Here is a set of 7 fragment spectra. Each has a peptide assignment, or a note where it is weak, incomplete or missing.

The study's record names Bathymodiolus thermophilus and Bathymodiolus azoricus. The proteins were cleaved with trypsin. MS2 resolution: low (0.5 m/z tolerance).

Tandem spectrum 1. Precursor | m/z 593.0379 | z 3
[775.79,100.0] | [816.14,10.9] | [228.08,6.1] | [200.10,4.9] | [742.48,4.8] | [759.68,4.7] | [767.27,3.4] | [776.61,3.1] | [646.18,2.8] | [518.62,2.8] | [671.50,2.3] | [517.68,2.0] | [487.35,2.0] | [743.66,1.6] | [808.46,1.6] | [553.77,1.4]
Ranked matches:
1) QQVKILLLQLKN[Deamidated]HAK with an M+2 precursor, speculative
2) Q[Deamidated]QVKILLLQLKNHAK with an M+2 precursor, speculative
3) QQ[Deamidated]VKILLLQLKNHAK with an M+2 precursor, speculative
Ions assigned (best match): {"200.10": "y2-H2O+"}

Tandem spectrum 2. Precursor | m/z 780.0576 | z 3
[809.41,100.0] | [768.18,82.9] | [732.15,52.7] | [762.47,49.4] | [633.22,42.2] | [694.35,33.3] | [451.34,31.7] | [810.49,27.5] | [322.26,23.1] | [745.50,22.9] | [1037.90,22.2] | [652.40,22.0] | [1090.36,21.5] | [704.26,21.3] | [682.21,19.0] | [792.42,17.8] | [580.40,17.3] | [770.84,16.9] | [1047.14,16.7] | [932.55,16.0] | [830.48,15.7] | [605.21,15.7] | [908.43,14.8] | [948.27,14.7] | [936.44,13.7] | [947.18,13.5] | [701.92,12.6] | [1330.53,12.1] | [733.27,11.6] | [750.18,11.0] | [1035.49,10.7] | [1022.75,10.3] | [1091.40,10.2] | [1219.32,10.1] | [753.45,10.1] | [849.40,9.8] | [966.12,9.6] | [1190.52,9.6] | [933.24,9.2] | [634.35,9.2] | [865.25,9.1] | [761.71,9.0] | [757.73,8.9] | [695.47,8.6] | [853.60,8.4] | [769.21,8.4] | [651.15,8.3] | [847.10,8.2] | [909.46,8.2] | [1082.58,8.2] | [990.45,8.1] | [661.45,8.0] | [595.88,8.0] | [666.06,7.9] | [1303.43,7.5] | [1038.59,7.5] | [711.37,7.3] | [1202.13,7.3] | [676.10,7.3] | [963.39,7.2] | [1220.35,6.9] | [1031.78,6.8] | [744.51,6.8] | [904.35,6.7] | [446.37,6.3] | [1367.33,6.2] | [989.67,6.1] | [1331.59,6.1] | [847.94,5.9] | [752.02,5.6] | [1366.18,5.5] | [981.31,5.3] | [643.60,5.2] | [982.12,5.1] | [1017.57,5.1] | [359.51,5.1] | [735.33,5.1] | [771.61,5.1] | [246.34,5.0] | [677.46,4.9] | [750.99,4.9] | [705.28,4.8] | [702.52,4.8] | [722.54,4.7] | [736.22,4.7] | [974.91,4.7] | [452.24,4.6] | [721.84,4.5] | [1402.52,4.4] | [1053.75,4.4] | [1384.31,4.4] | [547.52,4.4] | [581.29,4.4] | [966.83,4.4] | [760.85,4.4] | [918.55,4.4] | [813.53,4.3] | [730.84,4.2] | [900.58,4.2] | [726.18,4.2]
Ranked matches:
1) IYIN[Deamidated]GGDGDGNLIVSSTNTSIAR, fair
2) IYINGGDGDGN[Deamidated]LIVSSTNTSIAR, speculative
These differ only in where the modification sits.
Ions assigned (best match): {"246.34": "y2+", "446.37": "y4+", "547.52": "y5+", "595.88": "b12++", "652.40": "b13++", "661.45": "y6+", "701.92": "b14++", "745.50": "b15++", "762.47": "y7+", "830.48": "b17-H2O++", "849.40": "y8+", "918.55": "y9-H2O+", "936.44": "y9+", "947.18": "b19++", "963.39": "b10+", "966.12": "y20-H2O++", "974.91": "y20++", "990.45": "b20++", "1017.57": "y10-H2O+", "1031.78": "y21++", "1035.49": "y10+", "1047.14": "b21++", "1082.58": "b22++", "1190.52": "b12+"}

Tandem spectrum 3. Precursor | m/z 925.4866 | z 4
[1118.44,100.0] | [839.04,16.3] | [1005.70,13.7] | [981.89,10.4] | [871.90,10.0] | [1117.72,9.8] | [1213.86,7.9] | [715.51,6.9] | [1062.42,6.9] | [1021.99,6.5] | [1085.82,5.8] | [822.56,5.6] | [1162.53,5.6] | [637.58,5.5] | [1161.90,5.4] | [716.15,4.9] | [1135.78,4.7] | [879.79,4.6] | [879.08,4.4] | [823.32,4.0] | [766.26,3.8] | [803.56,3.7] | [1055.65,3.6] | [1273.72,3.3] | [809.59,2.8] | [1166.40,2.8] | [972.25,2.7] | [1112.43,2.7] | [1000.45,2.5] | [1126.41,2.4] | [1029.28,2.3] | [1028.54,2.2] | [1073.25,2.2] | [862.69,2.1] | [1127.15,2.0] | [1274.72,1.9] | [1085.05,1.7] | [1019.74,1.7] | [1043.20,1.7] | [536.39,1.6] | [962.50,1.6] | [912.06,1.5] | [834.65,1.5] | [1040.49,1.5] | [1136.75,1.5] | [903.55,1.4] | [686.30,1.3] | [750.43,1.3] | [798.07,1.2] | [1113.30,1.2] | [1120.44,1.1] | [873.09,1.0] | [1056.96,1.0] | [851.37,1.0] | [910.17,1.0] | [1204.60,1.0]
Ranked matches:
1) N[Deamidated]TMPAGIAGADDEKASGIELIITRPLGGAQLTANFGK, fair
2) NTMPAGIAGADDEKASGIELIITRPLGGAQLTANFGK with an M+1 precursor, speculative
Either deamidation, or the instrument picked a heavier isotope.
Ions assigned (best match): {"715.51": "y14++", "822.56": "y16++", "879.08": "y17++", "981.89": "y29+++", "1000.45": "b11+", "1005.70": "y30+++", "1028.54": "b21++", "1135.78": "b23++", "1213.86": "b24++", "1273.72": "y13+", "1274.72": "y13+ isotope"}

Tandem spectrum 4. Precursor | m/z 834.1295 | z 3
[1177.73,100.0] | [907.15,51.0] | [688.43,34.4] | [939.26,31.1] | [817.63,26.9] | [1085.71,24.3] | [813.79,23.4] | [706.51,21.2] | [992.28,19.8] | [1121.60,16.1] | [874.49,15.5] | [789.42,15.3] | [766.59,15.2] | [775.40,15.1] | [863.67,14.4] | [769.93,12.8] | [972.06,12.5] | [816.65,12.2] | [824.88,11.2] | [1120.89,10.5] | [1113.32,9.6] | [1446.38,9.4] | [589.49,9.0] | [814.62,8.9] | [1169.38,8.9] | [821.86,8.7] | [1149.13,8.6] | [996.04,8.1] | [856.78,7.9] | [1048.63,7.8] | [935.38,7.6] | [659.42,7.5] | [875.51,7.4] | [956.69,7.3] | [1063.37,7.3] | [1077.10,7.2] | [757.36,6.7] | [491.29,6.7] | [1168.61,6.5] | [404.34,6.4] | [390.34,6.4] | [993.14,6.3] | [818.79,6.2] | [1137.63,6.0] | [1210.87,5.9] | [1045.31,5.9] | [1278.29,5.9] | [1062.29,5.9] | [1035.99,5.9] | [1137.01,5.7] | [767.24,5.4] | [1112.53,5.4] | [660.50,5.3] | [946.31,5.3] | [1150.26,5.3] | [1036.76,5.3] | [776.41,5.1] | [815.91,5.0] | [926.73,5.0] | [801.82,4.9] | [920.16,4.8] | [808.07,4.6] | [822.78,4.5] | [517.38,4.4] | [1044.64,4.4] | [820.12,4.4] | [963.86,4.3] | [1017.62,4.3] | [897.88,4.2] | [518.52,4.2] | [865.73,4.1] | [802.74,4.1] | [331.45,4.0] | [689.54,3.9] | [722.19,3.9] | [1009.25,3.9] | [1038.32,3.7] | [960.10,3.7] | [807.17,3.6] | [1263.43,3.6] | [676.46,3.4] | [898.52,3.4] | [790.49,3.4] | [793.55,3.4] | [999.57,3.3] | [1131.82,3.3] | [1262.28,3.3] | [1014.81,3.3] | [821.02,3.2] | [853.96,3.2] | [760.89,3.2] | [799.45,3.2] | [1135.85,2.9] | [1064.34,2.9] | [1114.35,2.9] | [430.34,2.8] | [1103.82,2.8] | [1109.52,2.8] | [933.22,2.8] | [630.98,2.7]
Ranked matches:
1) KYIIAPN[Deamidated]GLQVGEEIVSGNSVAIK, good
Cleavages seen: 12 of 23
Ions assigned: {"430.34": "y4+", "517.38": "y5+", "589.49": "b5+", "688.43": "y7+", "689.54": "y7+ isotope", "775.40": "y8+", "776.41": "y8+ isotope", "813.79": "b15++ or y16-NH3++", "821.86": "y16++", "863.67": "b16++", "874.49": "y9+", "875.51": "y9+ isotope", "907.15": "b17++", "956.69": "y19++", "992.28": "y20++", "1048.63": "y21++", "1085.71": "b21++", "1120.89": "b22++", "1177.73": "b23++"}

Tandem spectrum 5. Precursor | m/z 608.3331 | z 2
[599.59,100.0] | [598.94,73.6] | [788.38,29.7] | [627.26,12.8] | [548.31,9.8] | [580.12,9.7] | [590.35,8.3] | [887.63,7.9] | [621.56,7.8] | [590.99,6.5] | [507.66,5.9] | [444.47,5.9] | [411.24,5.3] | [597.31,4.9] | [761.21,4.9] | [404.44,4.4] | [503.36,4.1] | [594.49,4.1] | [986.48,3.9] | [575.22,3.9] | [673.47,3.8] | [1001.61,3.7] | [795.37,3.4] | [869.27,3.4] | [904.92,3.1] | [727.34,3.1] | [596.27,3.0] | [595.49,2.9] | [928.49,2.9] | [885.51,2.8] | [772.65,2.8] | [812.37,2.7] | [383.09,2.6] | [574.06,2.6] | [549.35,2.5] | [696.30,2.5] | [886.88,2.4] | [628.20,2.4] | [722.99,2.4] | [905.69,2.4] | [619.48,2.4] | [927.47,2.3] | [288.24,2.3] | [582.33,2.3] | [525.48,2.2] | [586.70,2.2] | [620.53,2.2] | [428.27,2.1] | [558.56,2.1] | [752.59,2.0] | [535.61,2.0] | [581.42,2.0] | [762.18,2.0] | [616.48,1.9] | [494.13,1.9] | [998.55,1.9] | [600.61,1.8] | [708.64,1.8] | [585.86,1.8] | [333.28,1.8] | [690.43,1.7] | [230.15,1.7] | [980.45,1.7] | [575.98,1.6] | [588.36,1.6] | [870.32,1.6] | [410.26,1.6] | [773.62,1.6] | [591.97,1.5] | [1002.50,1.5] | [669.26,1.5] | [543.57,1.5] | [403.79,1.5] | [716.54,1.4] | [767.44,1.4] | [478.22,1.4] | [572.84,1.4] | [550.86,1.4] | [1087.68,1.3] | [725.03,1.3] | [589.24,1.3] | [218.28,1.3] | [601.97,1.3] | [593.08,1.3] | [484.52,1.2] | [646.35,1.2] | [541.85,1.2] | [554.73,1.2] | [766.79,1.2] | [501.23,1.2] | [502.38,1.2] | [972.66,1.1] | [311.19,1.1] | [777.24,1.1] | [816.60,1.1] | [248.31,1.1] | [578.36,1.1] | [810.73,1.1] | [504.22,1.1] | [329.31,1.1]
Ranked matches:
1) QTVVN[Deamidated]GLVADAK, firm
Cleavages seen: 6 of 11
Ions assigned: {"404.44": "y4+", "411.24": "b4-NH3+", "428.27": "b4+", "503.36": "y5+", "504.22": "y5+ isotope", "525.48": "b5-H2O+", "582.33": "b6-H2O+", "599.59": "precursor-H2O++", "673.47": "y7+", "788.38": "y8+", "887.63": "y9+", "986.48": "y10+"}

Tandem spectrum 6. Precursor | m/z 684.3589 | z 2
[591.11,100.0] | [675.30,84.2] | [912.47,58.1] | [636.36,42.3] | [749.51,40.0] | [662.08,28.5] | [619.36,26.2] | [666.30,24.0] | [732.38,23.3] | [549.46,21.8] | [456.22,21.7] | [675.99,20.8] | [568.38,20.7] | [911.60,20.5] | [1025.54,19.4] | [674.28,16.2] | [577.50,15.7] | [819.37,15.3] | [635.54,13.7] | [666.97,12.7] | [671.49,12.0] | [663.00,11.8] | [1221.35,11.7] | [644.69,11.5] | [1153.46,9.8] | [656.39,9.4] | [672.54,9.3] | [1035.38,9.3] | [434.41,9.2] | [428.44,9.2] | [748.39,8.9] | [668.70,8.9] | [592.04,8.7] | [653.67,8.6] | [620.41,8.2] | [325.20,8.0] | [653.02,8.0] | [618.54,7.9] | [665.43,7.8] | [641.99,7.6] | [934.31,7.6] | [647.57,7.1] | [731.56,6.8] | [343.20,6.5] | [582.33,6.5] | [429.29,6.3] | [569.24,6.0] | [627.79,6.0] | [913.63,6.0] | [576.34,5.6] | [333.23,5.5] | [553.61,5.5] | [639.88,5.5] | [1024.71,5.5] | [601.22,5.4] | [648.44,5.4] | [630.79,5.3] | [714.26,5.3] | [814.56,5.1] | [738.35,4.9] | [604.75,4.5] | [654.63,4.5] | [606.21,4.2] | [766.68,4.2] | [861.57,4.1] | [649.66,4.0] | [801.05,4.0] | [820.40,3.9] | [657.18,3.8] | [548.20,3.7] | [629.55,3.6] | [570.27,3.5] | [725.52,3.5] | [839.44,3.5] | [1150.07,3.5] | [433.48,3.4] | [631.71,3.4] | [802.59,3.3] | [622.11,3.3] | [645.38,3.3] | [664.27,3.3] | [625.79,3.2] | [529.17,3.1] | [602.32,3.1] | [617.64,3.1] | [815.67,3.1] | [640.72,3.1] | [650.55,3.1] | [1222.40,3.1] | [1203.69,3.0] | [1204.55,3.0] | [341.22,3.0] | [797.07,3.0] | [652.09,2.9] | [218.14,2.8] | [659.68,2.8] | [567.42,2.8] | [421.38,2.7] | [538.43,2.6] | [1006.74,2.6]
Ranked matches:
1) ITQIYISDTN[Deamidated]AK, firm
Cleavages seen: 9 of 11
Ions assigned: {"218.14": "y2+", "325.20": "b3-H2O+", "333.23": "y3+", "343.20": "b3+", "428.44": "a4+", "434.41": "y4+", "456.22": "b4+", "549.46": "y5+", "577.50": "y10++", "619.36": "b5+", "620.41": "b5+ isotope", "636.36": "y6+", "675.30": "precursor-H2O++", "732.38": "b6+", "749.51": "y7+", "819.37": "b7+", "820.40": "b7+ isotope", "912.47": "y8+", "913.63": "y8+ isotope", "1025.54": "y9+", "1035.38": "b9+", "1153.46": "y10+", "1203.69": "b11-H2O+", "1204.55": "b11-NH3+"}

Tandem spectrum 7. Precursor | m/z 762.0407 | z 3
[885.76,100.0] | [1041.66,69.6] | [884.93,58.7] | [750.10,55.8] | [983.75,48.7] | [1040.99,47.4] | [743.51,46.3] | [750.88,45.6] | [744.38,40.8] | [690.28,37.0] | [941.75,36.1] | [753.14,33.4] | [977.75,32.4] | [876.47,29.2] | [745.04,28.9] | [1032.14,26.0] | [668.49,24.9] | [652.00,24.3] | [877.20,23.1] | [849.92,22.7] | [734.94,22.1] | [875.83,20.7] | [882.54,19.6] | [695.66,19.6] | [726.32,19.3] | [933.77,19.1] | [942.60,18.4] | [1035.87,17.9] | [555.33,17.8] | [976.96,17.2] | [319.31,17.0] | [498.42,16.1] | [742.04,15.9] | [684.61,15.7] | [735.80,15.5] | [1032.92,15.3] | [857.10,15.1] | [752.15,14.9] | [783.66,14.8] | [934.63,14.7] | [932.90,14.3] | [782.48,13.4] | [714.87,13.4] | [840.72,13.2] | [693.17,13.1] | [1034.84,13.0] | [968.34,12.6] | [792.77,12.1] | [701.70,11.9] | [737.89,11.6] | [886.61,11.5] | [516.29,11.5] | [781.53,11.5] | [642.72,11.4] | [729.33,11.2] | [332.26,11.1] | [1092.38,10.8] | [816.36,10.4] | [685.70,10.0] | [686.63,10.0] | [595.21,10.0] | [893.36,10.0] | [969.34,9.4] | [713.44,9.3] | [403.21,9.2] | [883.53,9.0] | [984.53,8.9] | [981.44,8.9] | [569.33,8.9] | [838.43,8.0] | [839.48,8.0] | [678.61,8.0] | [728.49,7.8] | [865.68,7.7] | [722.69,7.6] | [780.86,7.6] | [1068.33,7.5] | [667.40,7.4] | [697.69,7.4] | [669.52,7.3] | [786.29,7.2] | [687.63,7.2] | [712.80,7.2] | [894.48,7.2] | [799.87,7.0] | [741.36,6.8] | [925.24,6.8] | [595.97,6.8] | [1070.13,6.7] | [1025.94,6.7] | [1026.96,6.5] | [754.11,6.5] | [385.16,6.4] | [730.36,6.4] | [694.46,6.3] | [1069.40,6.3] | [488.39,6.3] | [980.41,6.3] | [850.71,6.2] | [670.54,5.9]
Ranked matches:
1) TNDAIADDEKNNTTLIHVN[Deamidated]GK, firm
Cleavages seen: 12 of 20
Ions assigned: {"319.31": "y3+", "385.16": "b4-NH3+", "555.33": "y5+", "569.33": "b6-NH3+", "668.49": "y6+", "669.52": "y6+ isotope", "734.94": "y13++", "743.51": "b14-H2O++", "781.53": "y7+", "792.77": "y14++", "816.36": "b8+", "849.92": "y15++", "882.54": "y8+", "883.53": "y8+ isotope", "885.76": "y16++", "977.75": "y18++", "983.75": "y9+ or b18++", "1040.99": "b19++", "1092.38": "y20++"}